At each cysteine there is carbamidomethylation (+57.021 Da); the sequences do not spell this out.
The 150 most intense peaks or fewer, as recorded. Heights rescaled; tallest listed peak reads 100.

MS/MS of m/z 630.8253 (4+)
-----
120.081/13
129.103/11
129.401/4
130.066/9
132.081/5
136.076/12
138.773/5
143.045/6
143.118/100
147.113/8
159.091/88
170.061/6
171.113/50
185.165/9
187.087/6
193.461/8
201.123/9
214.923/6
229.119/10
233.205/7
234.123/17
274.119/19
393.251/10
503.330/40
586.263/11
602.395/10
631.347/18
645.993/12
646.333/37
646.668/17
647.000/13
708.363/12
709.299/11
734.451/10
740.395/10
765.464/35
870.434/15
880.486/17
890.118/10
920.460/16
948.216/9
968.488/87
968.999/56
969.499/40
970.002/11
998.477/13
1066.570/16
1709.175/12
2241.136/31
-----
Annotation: a2 = 143.118, Imm-W = 159.091, y16²⁺ = 968.488, b2 = 171.113, y4 = 503.330, y6 = 765.464, y7 = 880.486, y8 = 1066.570, y16³⁺ = 645.993, Imm-Y = 136.076, y1-H2O = 129.103, internal ID = 229.119, y5 = 602.395, y12²⁺ = 740.395, internal VT = 201.123, y1 = 147.113
Sequence: AVIDWPTEEGKEVWDYVTVRK, fairly confident
Theoretical neutral mass: 2519.2696 Da | Error: +1.0 ppm | Cleavages seen: 9 of 20

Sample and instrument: The analysed material came from Homo sapiens. The method of fragmentation was HCD.